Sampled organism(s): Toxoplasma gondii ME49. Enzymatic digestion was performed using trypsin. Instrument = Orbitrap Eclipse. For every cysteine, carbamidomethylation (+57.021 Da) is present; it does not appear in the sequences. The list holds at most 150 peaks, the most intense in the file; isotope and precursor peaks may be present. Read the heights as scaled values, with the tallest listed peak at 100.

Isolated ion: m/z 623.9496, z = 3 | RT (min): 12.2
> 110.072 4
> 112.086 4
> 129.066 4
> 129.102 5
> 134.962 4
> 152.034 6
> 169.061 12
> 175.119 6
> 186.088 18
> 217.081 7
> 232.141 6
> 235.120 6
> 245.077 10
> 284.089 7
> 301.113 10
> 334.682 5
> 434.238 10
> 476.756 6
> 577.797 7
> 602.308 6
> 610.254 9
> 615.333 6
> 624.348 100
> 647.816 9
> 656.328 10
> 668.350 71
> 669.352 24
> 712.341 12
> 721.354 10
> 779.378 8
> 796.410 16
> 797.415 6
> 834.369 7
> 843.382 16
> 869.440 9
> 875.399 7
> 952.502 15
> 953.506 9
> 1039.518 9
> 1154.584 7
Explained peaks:
mz,ion
110.072,Imm-H
112.086,Imm-R-NH3
169.061,b2-NH3
175.119,y1
186.088,b2
217.081,internal DE-CO
232.141,y2
235.120,internal PH
245.077,internal DE
284.089,b3-NH3
301.113,b3
334.682,y6²⁺
434.238,y4
476.756,y9²⁺
647.816,y13-NH3²⁺
656.328,y13²⁺
668.350,y6
669.352,y6 13C
712.341,y14-NH3²⁺
779.378,y7-NH3
796.410,y7
797.415,y7 13C
834.369,y16-NH3²⁺
952.502,y9
953.506,y9 13C
1039.518,y10
Leading candidate: GQDEEGTNSGVQPHTTGR (99%)
Formula: C73H116N26O32; Precursor mass error: +1.1 ppm; Cleavages seen: 10 of 17; Stretches of unproven order: G1-Q2, G6-N8, G10-V11, P13-H14